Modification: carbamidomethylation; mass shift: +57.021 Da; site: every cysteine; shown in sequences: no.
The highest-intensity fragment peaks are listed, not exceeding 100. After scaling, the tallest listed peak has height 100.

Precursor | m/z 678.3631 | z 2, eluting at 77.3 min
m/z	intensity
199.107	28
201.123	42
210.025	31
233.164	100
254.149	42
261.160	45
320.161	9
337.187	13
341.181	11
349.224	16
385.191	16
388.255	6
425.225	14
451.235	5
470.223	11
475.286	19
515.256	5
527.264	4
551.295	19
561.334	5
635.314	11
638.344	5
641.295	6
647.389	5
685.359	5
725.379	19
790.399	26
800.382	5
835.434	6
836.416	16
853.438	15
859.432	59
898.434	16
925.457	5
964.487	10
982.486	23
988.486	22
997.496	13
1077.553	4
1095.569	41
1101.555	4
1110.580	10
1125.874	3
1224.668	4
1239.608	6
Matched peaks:
y3 +LQK: 388.255
y4 +S: 475.286
y5 +Y: 638.344
y6 +S: 725.379
y7 +Q: 853.438
y8 +E: 982.486
y9 +L: 1095.569
b2 +FI: 261.160
y7-H2O: 835.434
y7-NH3: 836.416
y8-H2O: 964.487
y9-H2O: 1077.553
a2: 233.164
Suggested sequence: FILEQSYSLQK [near certain, 99%]
Modified residues: none
Precursor mass error: -1.2 ppm
Intensity explained: 39%
Bond coverage: 7 of 10
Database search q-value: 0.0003
From protein: Serpin peptidase inhibitor, clade A (Alpha-1 antiproteinase, antitrypsin), member 10a (serpina10a, A0A1S3MC75)
Taxon: Salmo salar
Order not shown by the fragments: F1-I2, L9-K11

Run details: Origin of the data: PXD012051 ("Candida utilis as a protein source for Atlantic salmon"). Species of origin: Salmo salar. Recorded for this sample: material: blood plasma. The enzyme used for digestion was trypsin. The mass spectrometer used for acquisition was Q Exactive.